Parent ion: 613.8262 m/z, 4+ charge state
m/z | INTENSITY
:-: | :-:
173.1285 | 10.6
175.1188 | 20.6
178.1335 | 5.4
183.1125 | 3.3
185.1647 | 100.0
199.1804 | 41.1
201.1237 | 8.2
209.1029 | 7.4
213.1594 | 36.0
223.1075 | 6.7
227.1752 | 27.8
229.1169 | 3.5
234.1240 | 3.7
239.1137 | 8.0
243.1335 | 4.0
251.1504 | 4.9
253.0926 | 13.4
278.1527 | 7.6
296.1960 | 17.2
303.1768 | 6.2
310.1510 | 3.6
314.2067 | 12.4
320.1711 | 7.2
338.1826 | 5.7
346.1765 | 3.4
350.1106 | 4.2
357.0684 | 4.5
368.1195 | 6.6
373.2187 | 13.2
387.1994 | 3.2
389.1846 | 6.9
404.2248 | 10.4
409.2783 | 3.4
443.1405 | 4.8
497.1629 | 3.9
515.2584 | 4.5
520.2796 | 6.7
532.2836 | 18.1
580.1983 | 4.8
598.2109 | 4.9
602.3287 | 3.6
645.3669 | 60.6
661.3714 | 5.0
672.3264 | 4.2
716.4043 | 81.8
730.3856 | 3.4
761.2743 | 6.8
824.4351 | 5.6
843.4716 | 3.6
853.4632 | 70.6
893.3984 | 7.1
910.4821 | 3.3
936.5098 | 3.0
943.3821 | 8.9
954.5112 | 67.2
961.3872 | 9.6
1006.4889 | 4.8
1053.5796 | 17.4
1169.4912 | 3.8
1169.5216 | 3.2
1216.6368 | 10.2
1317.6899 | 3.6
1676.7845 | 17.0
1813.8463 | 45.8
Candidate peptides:
  VIILSIHDDETYVTHALQTGAR, 0.99
Modified residues: none | Chemical formula: C108H174N30O35 | Precursor error: -0.0 ppm | Cleavages seen: 14 of 21 | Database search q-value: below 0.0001 | From protein: Bacterial regulatory s, luxR family protein (BG04_2114, A0A0B6ANT5) | Protein positions: 79-100 | Precursor neutral mass: 2451.276 Da
Fragment ions:
| m/z | ion |
|---|---|
| 173.1285 | int. LS-CO |
| 175.1188 | y1 |
| 183.1125 | int. LS-H2O |
| 185.1647 | a2 |
| 199.1804 | int. II-CO |
| 201.1237 | int. LS |
| 209.1029 | int. HA |
| 213.1594 | b2 |
| 227.1752 | int. II |
| 239.1137 | int. TH |
| 251.1504 | int. IH |
| 253.0926 | int. HD |
| 296.1960 | int. ILS-H2O |
| 303.1768 | y3 |
| 310.1510 | int. THA |
| 314.2067 | int. ILS |
| 320.1711 | int. SIH-H2O |
| 338.1826 | int. SIH |
| 368.1195 | int. HDD |
| 387.1994 | y4-NH3 |
| 404.2248 | y4 |
| 497.1629 | int. HDDE |
| 515.2584 | y5-NH3 |
| 532.2836 | y5 |
| 645.3669 | y6 |
| 716.4043 | y7 |
| 853.4632 | y8 |
| 954.5112 | y9 |
| 1053.5796 | y10 |
| 1216.6368 | y11 |
| 1317.6899 | y12 |
| 1676.7845 | y15 |
| 1813.8463 | y16 |

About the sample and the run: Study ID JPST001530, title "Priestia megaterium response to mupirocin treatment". The sample under study is from Priestia megaterium NBRC 15308 = ATCC 14581. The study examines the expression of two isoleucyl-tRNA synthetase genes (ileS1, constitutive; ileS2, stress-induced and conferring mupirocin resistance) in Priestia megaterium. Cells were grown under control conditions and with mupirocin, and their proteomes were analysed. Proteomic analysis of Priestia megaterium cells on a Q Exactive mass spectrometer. Sample conditions: strain: NBRC 15308 (ATCC 14581). Digestion protease: trypsin. The instrument in this experiment was Q Exactive.